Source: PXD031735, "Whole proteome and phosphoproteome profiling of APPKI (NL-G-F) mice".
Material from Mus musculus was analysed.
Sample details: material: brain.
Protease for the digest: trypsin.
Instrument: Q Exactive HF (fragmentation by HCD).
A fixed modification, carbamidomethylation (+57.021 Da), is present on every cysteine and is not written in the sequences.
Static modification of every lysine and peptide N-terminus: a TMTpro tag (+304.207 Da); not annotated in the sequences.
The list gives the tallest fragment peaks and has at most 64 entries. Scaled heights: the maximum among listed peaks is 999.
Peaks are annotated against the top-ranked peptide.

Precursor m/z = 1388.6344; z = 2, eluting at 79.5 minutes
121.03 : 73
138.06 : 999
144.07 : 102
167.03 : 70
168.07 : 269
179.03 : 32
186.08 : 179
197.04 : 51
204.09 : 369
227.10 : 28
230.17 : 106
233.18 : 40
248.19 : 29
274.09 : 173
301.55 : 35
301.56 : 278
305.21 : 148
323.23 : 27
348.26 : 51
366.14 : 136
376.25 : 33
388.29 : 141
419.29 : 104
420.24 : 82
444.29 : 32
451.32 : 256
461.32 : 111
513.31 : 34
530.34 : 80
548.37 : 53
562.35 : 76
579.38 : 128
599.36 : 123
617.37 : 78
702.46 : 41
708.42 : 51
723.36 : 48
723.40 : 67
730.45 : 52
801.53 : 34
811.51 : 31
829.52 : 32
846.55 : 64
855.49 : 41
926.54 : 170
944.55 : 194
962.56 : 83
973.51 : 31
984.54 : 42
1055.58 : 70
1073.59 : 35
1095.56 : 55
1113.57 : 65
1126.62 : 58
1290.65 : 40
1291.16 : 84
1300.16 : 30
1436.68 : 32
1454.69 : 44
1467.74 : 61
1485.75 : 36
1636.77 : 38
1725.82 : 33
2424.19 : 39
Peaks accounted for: [(451.32, "y1 +K"), (579.38, "y2 +Q"), (708.42, "y3 +E"), (855.49, "y4 +F"), (984.54, "y5 +E"), (1113.57, "y6 +E"), (1454.69, "y9 +PED"), (461.32, "b1 +R"), (562.35, "y2-NH3"), (1095.56, "y6-H2O"), (1436.68, "y9-H2O"), (1636.77, "y11-H2O"), (530.34, "b2-H3PO4"), (305.21, "cleaved tag")]
Peptide call: RS(+79.97)S(+79.97)LVDEAPEDEEFEQK (prob. 0.99)
Modifications: phosphorylation on S2 and phosphorylation on S3
Chemical formula: C100[13C]14H182N24[15N]4O47P2
Theoretical neutral mass: 2775.2538 Da
Precursor mass error: +0.1 ppm
Share of listed intensity explained: 19%
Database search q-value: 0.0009
Organism: Mus musculus
Neutral mass: 2775.254 Da
Order taken from the database: S2-A8, P9-D11